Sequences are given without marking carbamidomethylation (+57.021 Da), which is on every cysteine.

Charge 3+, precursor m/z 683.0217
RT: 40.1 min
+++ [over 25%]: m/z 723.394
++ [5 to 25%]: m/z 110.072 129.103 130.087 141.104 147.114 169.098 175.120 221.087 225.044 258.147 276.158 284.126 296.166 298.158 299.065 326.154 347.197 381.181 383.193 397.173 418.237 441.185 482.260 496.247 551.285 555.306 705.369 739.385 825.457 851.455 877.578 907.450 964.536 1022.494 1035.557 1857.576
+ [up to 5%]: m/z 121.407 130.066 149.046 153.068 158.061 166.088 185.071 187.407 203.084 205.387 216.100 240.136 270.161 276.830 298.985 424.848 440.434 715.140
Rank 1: PAPGEVVM[Oxidation]SQAIQPAHATAR
How sure: highly likely, 90%
Calculated monoisotopic mass: 2046.0317 Da; Error: +5.7 ppm; Intensity explained: 46%; Source protein: Acetyl-coenzyme A thioesterase (ACOT12, Q8WYK0); Residues: 4-23; Protein's organism: Homo sapiens
Assigned peaks: 723.394 y7 | 418.237 y4 | 169.098 b2 | 141.104 a2 | 964.536 y9 | 851.455 y8 | 383.193 int PGEV | 555.306 y5 | 1035.557 y10 | 110.072 imm(H) | 551.285 b6 | 175.120 y1 | 705.369 y7-H2O | 284.126 int PGE | 482.260 int PGEVV | 216.100 int SQ

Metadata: Material from Homo sapiens was analysed. Cleavage enzyme: trypsin. Precursor fragmentation: HCD.